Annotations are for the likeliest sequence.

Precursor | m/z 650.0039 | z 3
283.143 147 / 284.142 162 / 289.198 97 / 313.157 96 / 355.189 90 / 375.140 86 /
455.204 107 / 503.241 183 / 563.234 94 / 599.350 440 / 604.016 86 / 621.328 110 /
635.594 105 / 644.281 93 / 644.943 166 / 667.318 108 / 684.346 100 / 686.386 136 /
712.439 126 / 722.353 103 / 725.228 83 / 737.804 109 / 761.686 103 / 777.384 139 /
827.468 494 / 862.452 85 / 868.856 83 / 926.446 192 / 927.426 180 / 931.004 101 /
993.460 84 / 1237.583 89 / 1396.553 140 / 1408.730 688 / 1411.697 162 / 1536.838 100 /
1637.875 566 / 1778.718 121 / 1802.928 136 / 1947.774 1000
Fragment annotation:
599.350	y5
712.439	y6 +I
827.468	y7 +D
1408.730	y12
1536.838	y13 +K
1637.875	y14 +T
862.452	b7
283.143	a2
Candidate sequences: {"FYTKPPQC(cam)VDIPVDLR": "90%"}
PTMs: carbamidomethylation on C8; Formula: C89H138N22O25S; Calculated monoisotopic mass: 1946.9924 Da; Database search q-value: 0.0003; Neutral mass: 1946.990 Da

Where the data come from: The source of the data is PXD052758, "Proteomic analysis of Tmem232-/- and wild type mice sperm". In terms of species, the sample is from Mus musculus. Experimental condition: material: sperm from caudal epididymis; time: 8 weeks old; multiplexed genotypes: Tmem232 knockout and wild type. The peptides result from digestion with trypsin. MS/MS acquired on timsTOF Pro. The peak lists were processed by MaxQuant, which moves fragments of known charge to their 1+ m/z.